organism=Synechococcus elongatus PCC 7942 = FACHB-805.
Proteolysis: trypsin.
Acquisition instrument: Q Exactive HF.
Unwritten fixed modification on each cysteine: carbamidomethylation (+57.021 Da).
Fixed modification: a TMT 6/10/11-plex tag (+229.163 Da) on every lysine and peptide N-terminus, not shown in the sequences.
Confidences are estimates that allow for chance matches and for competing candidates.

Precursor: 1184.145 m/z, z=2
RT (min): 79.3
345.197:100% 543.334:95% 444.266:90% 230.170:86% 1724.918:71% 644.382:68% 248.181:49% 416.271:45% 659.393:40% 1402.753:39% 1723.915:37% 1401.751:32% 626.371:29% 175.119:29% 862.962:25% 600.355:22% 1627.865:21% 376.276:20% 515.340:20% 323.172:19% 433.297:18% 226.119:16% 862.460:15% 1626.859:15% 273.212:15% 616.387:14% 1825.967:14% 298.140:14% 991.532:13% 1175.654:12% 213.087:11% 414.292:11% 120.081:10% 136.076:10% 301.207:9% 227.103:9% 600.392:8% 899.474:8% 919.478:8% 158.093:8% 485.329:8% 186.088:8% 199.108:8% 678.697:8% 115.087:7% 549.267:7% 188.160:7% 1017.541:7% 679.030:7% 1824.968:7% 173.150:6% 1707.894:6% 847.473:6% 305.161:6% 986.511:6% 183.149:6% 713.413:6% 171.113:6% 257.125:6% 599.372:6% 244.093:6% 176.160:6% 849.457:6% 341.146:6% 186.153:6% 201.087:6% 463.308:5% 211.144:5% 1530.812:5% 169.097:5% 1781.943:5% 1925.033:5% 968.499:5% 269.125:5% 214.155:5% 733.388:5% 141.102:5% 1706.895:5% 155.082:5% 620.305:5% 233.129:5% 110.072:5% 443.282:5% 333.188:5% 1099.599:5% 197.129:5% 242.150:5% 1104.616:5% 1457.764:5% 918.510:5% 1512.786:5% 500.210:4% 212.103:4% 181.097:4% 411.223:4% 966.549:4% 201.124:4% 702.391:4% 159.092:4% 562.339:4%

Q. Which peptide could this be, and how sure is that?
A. DVVTPPQPEAIAAFQQLGTR
Chance of being right: 0.99

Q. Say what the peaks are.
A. {"120.081": "imm(F)", "158.093": "y1-NH3+", "171.113": "internal-LG", "175.119": "y1+", "181.097": "internal-TP-H2O", "199.108": "internal-TP", "201.087": "internal-EA", "201.124": "internal-VT", "214.155": "internal-QL-CO", "226.119": "internal-PQ", "227.103": "internal-PE", "230.170": "tag ion", "242.150": "internal-QL", "257.125": "internal-QQ", "298.140": "internal-PEA", "323.172": "internal-PPQ", "333.188": "y3+", "345.197": "b1+", "411.223": "internal-PEAI", "416.271": "a2+", "444.266": "b2+", "515.340": "a3+", "543.334": "b3+", "549.267": "internal-PPQPE", "616.387": "a4+", "620.305": "internal-PPQPEA", "626.371": "b4-H2O+", "644.382": "b4+", "702.391": "y6+", "849.457": "y7+", "862.460": "y16++", "862.962": "y16++ M+1", "966.549": "b7+", "991.532": "y9+", "1104.616": "y10+", "1175.654": "y11+", "1401.751": "y13+", "1402.753": "y13+ M+1", "1512.786": "y14-NH3+", "1626.859": "y15+", "1627.865": "y15+ M+1", "1706.895": "y16-NH3+", "1707.894": "y16-NH3+ M+1", "1723.915": "y16+", "1724.918": "y16+ M+1", "1824.968": "y17+", "1825.967": "y17+ M+1"}

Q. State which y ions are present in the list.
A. y1, y3, y6, y7, y9, y10, y11, y13, y15, y16 and y17.

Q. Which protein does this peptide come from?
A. DUF1400 domain-containing protein (Synpcc7942_0391, Q31R96), residues 419 to 438.

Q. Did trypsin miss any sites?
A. Count: 0.

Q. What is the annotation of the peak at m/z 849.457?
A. m/z 849.457 is assigned as y7+, that is, the last 7 residues (FQQLGTR), charge 1+.